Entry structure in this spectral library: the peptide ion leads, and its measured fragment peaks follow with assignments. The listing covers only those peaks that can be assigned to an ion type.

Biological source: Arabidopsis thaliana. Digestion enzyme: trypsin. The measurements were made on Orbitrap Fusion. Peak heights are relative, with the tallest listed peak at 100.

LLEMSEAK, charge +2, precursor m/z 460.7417
• 218.142 — 67 [y2]
• 227.179 — 30 [b2]
• 330.163 — 24 [y3-NH3]
• 434.234 — 50 [y4]
• 547.260 — 9 [y5-H2O]
• 565.248 — 68 [y5]
• 676.313 — 62 [y6-H2O]
• 790.327 — 9 [y7-NH3]
• 807.383 — 100 [y7]
Reliability: 0.99